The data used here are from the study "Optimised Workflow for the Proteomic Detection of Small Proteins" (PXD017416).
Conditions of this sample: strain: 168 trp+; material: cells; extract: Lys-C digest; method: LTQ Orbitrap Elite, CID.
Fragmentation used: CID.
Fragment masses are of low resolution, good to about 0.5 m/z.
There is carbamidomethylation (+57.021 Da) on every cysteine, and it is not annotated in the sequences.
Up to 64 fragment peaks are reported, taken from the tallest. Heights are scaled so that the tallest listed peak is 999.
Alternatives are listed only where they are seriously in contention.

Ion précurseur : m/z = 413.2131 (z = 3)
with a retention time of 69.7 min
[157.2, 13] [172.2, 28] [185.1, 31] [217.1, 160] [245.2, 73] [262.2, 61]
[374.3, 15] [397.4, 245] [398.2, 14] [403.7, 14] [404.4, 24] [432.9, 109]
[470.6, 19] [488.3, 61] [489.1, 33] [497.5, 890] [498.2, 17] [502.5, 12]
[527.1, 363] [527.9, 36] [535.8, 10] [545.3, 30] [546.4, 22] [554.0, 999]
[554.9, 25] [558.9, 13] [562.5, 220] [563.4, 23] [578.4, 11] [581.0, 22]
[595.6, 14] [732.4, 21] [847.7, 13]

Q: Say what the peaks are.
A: 262.2 (y2), 432.9 (y7^2+), 497.5 (y8^2+), 554.0 (y9^2+), 488.3 (y8-18^2+), 217.1 (a2)

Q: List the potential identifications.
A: MLEIRGFEDK, confident

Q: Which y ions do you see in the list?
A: y2, y7, y8 and y9.

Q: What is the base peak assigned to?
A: The peak at m/z 554.0 is the ion y9^2+, which here means the last 9 residues (LEIRGFEDK), charge 2+.

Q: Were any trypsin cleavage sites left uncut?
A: 1 (after R5).